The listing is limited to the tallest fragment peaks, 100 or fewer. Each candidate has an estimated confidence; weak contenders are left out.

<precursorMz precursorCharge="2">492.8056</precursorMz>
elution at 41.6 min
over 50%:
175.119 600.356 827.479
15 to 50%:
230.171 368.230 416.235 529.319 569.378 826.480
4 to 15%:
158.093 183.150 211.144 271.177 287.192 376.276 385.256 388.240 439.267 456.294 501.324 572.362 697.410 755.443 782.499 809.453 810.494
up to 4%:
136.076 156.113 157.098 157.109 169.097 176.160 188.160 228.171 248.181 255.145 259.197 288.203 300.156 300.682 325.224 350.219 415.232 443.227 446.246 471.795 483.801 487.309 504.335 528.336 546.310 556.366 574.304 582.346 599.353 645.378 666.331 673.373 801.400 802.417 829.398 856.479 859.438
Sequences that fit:
1. [TMT6plex]-GELAPLR [confident, 99%]
Mods: a TMT 6/10/11-plex tag on the N-terminus; Monoisotopic mass: 983.5967 Da; Precursor error: -0.0 ppm; Intensity explained: 70%; Organism: Drosophila melanogaster
Peak identities: 157.109 y1-H2O, 158.093 y1-NH3, 169.097 internal AP, 175.119 y1, 183.150 internal PL-CO, 211.144 internal PL, 230.171 cleaved tag, 259.197 a1, 271.177 y2-NH3, 287.192 b1, 288.203 y2, 368.230 y3-NH3, 385.256 y3, 388.240 a2, 416.235 b2, 439.267 y4-NH3, 456.294 y4, 483.801 p-H2O²⁺, 501.324 a3, 529.319 b3, 569.378 y5, 572.362 a4, 582.346 b4-H2O, 600.356 b4, 697.410 b5, 782.499 a6, 810.494 b6

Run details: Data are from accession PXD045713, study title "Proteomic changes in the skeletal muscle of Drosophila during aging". The sample derives from Drosophila melanogaster. The sample: run type: fraction series; strain: w1118; material: thorax (skeletal muscle), male; mixed conditions: age 1 week and 8 weeks; fraction: 15. Protease used: trypsin. Fragmentation by HCD; spectra measured on Orbitrap Fusion.